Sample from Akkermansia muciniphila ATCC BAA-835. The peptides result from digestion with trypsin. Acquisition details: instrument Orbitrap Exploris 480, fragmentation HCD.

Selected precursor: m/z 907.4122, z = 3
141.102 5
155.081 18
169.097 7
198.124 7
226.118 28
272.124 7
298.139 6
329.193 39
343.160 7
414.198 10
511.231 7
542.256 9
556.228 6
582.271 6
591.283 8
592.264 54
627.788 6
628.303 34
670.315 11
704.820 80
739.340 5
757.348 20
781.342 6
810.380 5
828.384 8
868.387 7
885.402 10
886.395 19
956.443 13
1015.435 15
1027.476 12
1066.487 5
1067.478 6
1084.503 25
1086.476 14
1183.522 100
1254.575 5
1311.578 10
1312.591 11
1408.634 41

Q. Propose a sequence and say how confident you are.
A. AAEAAQQSAGAAGPMPGAPAEEEPSDGPR
Confidence: firm

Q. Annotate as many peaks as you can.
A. y(3) (329.19), y(6) (628.30), y(8) (886.40), y(9) (1015.44), y(10) (1086.48), y(11) (1183.52), y(11)^2 (592.26), y(12)^2 (627.79), y(13) (1311.58), y(14) (1408.63), y(14)^2 (704.82), b(3) (272.12), b(4) (343.16), b(5) (414.20), b(6) (542.26), b(7) (670.32), b(8) (757.35), b(9) (828.38), b(10) (885.40), b(11) (956.44), b(12) (1027.48), b(13) (1084.50), b(15) (1312.59), b(8)-H2O (739.34), b(9)-H2O (810.38), b(10)-NH3 (868.39), b(13)-H2O (1066.49), b(13)-NH3 (1067.48), internal AP-CO (141.10), internal GP (155.08), internal AP (169.10), internal AGP (226.12), internal PAE (298.14), internal PAEEE (556.23)

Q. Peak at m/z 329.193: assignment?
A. m/z 329.193 = y(3); the last 3 residues (GPR), charge 1+.

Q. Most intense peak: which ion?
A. m/z 1183.522: y(11), the last 11 residues (PAEEEPSDGPR), charge 1+.

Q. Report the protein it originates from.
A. Chaperone protein DnaK (dnaK, B2UKV6), residues 598 to 626.